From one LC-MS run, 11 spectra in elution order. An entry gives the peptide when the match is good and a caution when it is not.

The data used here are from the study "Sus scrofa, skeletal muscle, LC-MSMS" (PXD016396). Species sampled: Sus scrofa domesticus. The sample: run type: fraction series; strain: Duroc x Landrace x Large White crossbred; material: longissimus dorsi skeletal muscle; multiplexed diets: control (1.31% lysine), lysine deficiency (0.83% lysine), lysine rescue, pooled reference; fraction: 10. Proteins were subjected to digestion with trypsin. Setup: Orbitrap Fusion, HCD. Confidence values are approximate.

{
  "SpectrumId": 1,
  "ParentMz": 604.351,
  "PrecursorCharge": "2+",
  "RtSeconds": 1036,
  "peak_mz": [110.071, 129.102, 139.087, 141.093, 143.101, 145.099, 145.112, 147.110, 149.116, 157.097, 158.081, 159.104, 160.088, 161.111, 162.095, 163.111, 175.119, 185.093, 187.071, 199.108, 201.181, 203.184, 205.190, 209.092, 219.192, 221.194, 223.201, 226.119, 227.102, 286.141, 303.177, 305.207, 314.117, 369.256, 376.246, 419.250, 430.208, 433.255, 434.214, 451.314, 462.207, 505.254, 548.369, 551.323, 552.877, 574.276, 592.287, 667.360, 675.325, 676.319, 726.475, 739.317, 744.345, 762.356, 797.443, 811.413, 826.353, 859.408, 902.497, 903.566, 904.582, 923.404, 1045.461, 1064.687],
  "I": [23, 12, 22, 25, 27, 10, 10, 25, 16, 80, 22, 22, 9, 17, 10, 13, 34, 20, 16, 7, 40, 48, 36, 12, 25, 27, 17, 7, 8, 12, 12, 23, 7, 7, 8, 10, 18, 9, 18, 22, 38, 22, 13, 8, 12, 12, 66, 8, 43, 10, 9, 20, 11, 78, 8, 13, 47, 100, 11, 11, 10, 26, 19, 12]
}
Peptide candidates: no reliable match

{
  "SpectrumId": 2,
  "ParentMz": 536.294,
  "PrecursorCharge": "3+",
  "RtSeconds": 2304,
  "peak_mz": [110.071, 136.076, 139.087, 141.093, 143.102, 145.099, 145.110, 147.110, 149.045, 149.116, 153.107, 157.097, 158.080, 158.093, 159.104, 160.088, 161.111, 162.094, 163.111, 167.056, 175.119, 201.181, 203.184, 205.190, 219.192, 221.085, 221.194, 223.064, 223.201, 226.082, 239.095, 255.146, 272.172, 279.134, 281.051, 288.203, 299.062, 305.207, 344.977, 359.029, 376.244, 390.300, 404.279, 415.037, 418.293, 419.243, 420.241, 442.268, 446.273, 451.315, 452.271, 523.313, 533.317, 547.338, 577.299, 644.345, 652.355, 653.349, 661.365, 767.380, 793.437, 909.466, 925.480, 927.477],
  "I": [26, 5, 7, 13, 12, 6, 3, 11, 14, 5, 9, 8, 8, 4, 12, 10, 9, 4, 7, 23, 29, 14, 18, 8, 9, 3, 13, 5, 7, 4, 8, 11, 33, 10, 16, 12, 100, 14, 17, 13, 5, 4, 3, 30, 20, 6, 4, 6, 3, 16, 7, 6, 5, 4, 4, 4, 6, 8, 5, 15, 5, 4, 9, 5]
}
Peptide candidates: unknown

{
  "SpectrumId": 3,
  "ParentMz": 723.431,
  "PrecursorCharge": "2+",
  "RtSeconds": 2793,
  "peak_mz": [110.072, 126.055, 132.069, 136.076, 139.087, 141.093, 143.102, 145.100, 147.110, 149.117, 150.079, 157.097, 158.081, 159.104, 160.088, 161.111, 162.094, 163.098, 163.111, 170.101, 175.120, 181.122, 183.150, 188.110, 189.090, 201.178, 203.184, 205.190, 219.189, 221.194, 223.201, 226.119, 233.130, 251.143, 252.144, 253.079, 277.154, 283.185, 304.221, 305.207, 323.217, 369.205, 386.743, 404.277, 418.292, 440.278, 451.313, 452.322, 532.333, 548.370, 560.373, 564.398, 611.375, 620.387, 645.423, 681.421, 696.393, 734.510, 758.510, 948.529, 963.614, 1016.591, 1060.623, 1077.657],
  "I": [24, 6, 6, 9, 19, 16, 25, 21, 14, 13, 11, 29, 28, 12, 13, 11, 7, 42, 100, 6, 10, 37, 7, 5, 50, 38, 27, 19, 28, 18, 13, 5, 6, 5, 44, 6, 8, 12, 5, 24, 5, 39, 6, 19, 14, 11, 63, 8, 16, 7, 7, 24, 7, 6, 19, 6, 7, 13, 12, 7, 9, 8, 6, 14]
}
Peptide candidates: unidentified

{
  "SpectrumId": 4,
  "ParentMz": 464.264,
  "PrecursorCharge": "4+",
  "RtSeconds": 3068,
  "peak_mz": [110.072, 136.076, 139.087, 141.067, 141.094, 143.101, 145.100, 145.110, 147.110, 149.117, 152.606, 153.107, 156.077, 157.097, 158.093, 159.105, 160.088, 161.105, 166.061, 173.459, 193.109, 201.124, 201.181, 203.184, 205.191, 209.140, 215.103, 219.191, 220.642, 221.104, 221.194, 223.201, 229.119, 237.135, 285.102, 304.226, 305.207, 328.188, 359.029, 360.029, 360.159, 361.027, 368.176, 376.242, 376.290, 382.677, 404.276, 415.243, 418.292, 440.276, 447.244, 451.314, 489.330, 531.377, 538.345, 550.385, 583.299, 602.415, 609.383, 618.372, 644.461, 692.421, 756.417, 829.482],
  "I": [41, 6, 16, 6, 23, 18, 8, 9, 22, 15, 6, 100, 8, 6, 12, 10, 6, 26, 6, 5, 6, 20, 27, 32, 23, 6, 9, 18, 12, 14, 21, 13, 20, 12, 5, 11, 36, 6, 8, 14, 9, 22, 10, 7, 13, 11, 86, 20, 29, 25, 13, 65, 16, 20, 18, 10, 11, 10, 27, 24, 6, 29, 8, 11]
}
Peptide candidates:
#1 [iTRAQ8plex]-VVDLMVHM[Oxidation]ASK[iTRAQ8plex], 98%
Stretches of unproven order: V2-D3, L4-V6
Interpreted peaks: 110.072: imm H, 360.159: int DLM, 404.276: b1+, 415.243: y5-CH4SO++, 447.244: y5++, 451.314: y1+, 538.345: y2+, 609.383: y3+, 618.372: b3+, 692.421: y4-CH4SO+, 756.417: y4+, 829.482: y5-CH4SO+

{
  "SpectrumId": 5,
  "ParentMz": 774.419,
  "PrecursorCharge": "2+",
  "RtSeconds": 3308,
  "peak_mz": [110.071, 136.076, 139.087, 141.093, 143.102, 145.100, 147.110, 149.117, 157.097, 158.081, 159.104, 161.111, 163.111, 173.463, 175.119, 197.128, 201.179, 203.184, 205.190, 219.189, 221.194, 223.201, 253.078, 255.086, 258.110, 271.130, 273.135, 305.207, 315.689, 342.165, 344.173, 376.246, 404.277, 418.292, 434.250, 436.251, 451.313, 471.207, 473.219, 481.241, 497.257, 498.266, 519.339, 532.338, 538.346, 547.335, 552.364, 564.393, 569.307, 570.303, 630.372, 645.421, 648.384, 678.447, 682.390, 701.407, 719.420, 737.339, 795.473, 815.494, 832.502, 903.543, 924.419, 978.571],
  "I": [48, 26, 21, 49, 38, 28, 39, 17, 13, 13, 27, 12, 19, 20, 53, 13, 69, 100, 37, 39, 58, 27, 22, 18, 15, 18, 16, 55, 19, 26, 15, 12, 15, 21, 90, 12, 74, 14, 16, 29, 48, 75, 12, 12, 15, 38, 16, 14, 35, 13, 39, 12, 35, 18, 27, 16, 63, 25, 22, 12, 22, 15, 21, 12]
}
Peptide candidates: no reliable match

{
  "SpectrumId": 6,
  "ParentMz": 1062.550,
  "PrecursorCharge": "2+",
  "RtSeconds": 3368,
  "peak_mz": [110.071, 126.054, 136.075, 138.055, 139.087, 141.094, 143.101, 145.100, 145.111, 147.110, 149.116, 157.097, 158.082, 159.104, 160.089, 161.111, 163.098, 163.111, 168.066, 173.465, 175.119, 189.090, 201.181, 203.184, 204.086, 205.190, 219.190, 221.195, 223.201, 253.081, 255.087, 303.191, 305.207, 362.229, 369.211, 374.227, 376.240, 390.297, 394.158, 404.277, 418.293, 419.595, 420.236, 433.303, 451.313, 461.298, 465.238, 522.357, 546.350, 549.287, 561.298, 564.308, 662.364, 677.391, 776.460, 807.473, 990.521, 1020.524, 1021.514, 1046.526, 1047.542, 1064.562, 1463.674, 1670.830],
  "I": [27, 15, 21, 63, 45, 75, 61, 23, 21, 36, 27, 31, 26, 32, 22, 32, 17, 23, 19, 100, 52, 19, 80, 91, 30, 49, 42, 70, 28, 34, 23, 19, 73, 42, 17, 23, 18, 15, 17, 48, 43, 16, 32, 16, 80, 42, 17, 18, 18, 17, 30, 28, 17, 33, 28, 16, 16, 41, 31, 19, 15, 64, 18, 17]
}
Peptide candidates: unknown

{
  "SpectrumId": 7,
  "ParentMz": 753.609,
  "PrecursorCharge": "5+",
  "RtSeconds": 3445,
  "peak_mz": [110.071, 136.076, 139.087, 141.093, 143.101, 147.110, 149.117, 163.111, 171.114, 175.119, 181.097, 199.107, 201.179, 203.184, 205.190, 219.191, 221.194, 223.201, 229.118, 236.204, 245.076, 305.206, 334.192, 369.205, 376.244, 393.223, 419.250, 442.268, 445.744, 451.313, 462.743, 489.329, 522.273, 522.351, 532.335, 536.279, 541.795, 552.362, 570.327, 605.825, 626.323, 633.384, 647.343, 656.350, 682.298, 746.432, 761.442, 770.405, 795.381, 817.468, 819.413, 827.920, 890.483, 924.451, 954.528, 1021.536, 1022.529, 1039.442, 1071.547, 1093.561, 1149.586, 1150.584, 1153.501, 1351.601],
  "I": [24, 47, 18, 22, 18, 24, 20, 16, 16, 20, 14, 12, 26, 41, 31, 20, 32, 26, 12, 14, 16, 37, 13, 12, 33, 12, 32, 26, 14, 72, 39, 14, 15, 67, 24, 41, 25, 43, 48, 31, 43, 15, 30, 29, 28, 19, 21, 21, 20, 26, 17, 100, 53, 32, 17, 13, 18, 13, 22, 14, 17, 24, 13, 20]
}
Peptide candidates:
#1 [iTRAQ8plex]-ALQEAHQQTLDDLQAEEDK[iTRAQ8plex]VNTLNK[iTRAQ8plex], 90%
Stretches of unproven order: Q3-E4, L10-D11, L13-N24
Interpreted peaks: 110.071: imm H, 376.244: b1+, 451.313: y1+, 489.329: b2+, 541.795: b7++, 605.825: b8++, 647.343: b9-H2O++, 656.350: b9++, 746.432: b4+, 761.442: int DK[iTRAQ8plex]VN, 770.405: b11++, 817.468: b5+, 819.413: b12-NH3++, 827.920: b12++, 954.528: b6+

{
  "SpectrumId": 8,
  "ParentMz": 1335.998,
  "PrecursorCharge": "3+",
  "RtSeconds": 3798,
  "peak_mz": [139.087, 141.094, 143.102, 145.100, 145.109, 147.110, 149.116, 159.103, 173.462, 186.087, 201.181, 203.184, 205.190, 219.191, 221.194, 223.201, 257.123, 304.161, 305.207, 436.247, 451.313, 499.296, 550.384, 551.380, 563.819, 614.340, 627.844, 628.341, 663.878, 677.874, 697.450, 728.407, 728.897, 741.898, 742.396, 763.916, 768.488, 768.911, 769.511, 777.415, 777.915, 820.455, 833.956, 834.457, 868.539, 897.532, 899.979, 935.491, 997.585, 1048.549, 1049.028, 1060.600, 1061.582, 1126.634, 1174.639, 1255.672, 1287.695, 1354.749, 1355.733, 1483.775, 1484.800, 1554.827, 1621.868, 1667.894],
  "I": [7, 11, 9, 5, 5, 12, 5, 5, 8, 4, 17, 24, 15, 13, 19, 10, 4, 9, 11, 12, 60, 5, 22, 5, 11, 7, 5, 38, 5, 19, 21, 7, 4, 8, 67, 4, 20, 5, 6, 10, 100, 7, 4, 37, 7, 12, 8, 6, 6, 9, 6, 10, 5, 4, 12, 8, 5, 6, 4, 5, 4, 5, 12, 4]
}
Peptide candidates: none found

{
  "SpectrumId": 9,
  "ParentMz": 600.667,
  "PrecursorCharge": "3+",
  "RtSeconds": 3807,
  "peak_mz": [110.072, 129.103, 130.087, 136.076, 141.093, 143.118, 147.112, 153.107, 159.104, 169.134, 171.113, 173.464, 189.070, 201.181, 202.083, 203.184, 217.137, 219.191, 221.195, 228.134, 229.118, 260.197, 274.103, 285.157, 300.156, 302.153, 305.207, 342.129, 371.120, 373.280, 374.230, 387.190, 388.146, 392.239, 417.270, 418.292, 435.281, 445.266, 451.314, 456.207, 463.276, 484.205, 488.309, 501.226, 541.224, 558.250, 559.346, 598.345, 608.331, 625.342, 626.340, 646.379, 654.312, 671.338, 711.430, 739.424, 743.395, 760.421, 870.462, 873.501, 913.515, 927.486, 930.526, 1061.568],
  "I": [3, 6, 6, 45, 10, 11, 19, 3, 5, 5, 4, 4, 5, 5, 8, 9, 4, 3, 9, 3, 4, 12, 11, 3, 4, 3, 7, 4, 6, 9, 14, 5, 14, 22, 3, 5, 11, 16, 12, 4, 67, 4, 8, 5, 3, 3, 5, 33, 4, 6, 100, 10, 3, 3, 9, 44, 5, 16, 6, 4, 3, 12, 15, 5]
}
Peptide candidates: not identified

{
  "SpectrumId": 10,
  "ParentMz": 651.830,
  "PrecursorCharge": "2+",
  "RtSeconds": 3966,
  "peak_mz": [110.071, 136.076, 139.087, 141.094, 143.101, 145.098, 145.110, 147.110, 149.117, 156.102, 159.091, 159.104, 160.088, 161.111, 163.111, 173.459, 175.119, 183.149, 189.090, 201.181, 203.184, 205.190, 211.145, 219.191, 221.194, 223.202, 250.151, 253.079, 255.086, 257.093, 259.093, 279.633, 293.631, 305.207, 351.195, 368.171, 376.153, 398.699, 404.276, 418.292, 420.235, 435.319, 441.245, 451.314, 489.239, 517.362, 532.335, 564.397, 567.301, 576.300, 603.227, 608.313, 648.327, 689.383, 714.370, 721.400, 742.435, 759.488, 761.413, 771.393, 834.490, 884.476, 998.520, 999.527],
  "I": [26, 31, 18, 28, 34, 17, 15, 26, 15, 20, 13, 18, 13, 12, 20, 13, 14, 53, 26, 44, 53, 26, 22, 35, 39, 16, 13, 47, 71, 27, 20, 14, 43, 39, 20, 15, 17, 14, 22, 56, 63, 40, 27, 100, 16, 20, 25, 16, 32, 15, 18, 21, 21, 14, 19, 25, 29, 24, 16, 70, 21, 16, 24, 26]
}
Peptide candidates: no peptide assigned

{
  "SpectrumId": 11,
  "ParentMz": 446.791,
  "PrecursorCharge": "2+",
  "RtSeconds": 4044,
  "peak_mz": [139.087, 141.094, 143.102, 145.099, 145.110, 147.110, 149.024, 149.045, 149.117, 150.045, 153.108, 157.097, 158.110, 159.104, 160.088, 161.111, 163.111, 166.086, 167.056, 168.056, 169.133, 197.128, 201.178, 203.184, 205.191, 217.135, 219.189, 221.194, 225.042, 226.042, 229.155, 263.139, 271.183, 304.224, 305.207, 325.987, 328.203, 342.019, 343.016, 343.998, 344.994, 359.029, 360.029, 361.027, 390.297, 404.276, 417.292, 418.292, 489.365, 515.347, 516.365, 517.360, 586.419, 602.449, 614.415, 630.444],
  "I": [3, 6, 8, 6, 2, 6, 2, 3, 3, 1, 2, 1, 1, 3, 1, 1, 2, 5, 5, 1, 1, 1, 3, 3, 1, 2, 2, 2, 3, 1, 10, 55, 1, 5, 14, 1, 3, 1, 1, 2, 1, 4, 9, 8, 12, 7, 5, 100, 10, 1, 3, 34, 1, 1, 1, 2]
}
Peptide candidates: unknown